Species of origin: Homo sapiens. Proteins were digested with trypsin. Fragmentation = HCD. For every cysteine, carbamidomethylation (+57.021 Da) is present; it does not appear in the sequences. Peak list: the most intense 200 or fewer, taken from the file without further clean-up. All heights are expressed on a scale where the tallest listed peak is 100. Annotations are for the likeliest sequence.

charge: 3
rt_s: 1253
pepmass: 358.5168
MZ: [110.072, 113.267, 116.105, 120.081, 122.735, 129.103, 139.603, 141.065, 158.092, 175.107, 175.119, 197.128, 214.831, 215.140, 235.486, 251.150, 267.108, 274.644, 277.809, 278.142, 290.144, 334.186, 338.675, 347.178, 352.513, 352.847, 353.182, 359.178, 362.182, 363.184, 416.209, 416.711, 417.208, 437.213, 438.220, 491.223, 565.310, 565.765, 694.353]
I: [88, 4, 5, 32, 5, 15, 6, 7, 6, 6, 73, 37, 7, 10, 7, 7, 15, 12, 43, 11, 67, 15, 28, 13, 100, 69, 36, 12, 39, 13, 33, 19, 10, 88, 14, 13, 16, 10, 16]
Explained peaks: 175.119 = y1 +R; 290.144 = y2 +D; 437.213 = y3 +F; 565.310 = y4 +K; 694.353 = y5 +E; 416.209 = y6^2 +H; 277.809 = y6^3; 158.092 = y1-NH3; 274.644 = y4-NH3^2; 338.675 = y5-H2O^2; 362.182 = b3-H2O; 491.223 = b4-H2O; 215.140 = a2; 352.513 = parent-H2O^3; 251.150 = internal LH; 267.108 = internal HE; 110.072 = imm. H; 120.081 = imm. F; 278.142 = y6^3 13C; 352.847 = parent-H2O^3 13C; 353.182 = parent-H2O^3 13C2; 363.184 = b3-H2O 13C; 416.711 = y6^2 13C; 417.208 = y6^2 13C2; 438.220 = y3 13C
Proposed peptides: {"ELHEKFDR": "99%"}
Mods: none | Monoisotopic mass: 1072.5302 Da | Precursor error: -1.5 ppm | Share of listed intensity explained: 85% | Bond coverage: 6 of 7 | Observed mass: 1072.529 Da | Order taken from the database: E1-L2